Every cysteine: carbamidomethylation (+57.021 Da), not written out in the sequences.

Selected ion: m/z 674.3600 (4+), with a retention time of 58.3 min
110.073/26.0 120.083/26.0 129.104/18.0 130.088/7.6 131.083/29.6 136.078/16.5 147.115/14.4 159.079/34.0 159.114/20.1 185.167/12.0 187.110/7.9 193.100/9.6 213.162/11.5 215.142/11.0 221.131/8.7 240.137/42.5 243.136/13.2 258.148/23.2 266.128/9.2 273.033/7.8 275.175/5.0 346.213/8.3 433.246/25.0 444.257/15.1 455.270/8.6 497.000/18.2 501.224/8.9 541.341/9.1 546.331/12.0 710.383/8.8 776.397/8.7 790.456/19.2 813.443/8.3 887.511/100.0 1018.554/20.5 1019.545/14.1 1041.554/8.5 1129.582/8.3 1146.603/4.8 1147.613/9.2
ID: ASVLEEELKDALIHQMPPFISAQK - 0.90
Molecular formula: C121H196N30O37S
Theoretical neutral mass: 2693.4098 Da
Error: +0.4 ppm
Explained intensity: 81%
Protein match: FYVE, RhoGEF and PH domain-containing protein 6 (FGD6, Q6ZV73)
Position in protein: 176-199
Observed mass: 2693.411 Da
Peak identities:
110.073/26.0[immonium H] 120.083/26.0[immonium F] 129.104/18.0[y1-18] 130.088/7.6[y1-17] 131.083/29.6[a2] 136.078/16.5[?] 147.115/14.4[y1] 159.079/34.0[b2] 159.114/20.1[internal SV-28] 185.167/12.0[internal VL-28] 187.110/7.9[internal SV] 193.100/9.6[?] 213.162/11.5[internal VL] 215.142/11.0[internal LE-28] 221.131/8.7[?] 240.137/42.5[b3-18] 243.136/13.2[internal LE] 258.148/23.2[b3] 266.128/9.2[internal HQ] 273.033/7.8[?] 275.175/5.0[y2] 346.213/8.3[y3] 433.246/25.0[y4] 444.257/15.1[y8^2+] 455.270/8.6[internal PPFI] 497.000/18.2[?] 501.224/8.9[internal LEEE] 541.341/9.1[?] 546.331/12.0[y5] 710.383/8.8[?] 776.397/8.7[?] 790.456/19.2[y7] 813.443/8.3[?] 887.511/100.0[y8] 1018.554/20.5[y9] 1019.545/14.1[?] 1041.554/8.5[?] 1129.582/8.3[y10-17] 1146.603/4.8[y10] 1147.613/9.2[?]

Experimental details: Species: Homo sapiens. Digestion was done with trypsin. Precursors were fragmented using HCD.